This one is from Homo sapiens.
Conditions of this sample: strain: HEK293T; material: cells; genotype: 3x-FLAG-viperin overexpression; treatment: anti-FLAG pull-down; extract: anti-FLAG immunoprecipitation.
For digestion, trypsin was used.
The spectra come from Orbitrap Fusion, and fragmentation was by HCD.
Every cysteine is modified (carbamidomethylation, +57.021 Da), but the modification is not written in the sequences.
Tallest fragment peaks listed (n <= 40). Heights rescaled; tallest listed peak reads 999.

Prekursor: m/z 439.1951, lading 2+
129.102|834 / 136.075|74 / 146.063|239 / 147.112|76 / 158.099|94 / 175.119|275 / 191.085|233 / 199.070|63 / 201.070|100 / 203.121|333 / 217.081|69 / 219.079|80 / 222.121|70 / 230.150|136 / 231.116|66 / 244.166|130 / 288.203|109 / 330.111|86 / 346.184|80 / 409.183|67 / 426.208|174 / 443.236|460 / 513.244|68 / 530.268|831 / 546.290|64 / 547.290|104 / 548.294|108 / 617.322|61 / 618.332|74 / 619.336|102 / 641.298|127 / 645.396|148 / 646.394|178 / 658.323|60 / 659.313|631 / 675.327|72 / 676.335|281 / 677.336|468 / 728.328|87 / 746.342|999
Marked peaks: y7+ (746.342); y5+ (530.268); y6+ (659.313); y4+ (443.236); y1+ (175.119); a2+ (191.085); y4-NH3+ (426.208); y6-H2O+ (641.298); b2-H2O+ (201.070); y7-H2O+ (728.328); b3-H2O+ (330.111); b2+ (219.079); y3+ (346.184); y4++ (222.121); SE internal (217.081); y5-NH3+ (513.244); SE-H2O internal (199.070)
Top candidate: MSESPNGR
Reliability: 99%
Modified residues: none | Theoretical neutral mass: 876.3760 Da | Explained intensity: 53% | Bonds covered: 6 of 7 | Protein match: Lipid droplet-associated hydrolase (LDAH, Q9H6V9) | Measured neutral mass: 876.376 Da | Order not shown by the fragments: N6-G7